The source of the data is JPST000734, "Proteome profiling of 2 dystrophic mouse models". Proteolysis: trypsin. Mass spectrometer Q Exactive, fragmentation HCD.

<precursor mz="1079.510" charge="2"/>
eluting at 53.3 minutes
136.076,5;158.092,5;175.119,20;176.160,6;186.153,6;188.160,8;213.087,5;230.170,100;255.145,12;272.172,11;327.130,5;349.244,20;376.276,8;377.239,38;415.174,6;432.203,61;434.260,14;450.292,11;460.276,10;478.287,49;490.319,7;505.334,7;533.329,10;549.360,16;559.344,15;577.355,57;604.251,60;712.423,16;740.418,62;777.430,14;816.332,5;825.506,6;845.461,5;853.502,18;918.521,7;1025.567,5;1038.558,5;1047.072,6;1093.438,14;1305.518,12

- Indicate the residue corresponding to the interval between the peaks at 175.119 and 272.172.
  It works out to 97.053, which fits proline (P) (residue mass 97.053).

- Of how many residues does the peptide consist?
  Peptide length = 16 residues.

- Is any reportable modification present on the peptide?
  Yes, this peptide has a TMT 6/10/11-plex tag on the N-terminus and carbamidomethylation on C14.

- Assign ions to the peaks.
  immonium Y 136.076
y1-17 158.092
y1 175.119
internal PD 213.087
cleaved tag 230.170
y2-17 255.145
y2 272.172
internal PDN 327.130
a1 349.244
b1 377.239
y3-17 415.174
y3 432.203
a2 450.292
b2-18 460.276
b2 478.287
a3 549.360
b3-18 559.344
b3 577.355
y5 604.251
a4 712.423
b4 740.418
y7 816.332
a5 825.506
b5 853.502
y9 1093.438
y11 1305.518

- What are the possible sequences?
  (tmt)-FTVYIPDNYPDGDC(cam)PR
Assignment confidence: 99%

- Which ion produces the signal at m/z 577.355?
  m/z: 577.355 | Ion: b3 | Description: the first 3 residues (FTV), charge 1+

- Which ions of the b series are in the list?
  b1, b2, b3, b4 and b5.